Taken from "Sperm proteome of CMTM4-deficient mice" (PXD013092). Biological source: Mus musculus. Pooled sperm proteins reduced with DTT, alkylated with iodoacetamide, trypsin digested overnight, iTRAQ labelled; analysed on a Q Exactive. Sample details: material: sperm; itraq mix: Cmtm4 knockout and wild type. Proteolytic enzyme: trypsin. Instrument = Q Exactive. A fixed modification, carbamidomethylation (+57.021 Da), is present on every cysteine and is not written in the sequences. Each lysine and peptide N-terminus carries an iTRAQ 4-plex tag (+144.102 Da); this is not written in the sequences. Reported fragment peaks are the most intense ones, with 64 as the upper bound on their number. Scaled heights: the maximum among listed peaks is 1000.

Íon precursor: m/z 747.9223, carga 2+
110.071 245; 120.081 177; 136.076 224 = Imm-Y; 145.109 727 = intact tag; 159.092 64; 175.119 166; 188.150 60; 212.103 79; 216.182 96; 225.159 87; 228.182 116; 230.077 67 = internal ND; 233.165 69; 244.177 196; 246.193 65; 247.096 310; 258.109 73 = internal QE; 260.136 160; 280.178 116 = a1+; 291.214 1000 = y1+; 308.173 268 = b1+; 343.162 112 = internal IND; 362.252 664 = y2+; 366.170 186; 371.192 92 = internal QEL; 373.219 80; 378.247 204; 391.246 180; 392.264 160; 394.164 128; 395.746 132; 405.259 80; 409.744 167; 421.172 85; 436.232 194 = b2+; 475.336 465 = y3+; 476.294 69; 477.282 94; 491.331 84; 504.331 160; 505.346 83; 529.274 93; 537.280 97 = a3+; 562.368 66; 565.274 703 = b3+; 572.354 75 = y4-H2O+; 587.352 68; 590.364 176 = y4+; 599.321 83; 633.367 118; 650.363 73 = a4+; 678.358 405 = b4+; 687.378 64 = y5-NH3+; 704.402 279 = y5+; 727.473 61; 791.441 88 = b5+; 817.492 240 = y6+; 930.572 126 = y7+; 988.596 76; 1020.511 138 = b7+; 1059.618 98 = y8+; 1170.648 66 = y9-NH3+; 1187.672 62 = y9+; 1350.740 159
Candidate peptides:
- YQELINDIAK, probability 99%
Chemical formula: C62[13C]6H111N15[15N]2O20
Mass error: -2.2 ppm
Cleavages seen: 9 of 9
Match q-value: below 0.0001
Protein's organism: Mus musculus
Order not shown by the fragments: none